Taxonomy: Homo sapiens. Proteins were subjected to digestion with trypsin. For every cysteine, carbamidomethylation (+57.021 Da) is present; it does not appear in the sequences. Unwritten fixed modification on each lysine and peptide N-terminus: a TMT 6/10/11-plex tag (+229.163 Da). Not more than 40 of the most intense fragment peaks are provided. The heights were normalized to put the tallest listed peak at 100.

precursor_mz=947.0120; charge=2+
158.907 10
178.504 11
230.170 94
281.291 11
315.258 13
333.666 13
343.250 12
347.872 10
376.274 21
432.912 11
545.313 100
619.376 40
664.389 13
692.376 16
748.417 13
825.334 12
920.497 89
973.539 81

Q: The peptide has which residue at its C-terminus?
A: K, lysine.

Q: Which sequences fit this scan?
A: LSDFIDPQEGWK, 0.99

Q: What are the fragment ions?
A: tag ion at 230.170, a1 at 315.258, b1 at 343.250, y1 at 376.274, b3 at 545.313, y3 at 619.376, a4 at 664.389, b4 at 692.376, y4 at 748.417, b6 at 920.497, y6 at 973.539

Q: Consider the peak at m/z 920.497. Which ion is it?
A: That's b6 at m/z 920.497, in other words the first 6 residues (LSDFID), charge 1+.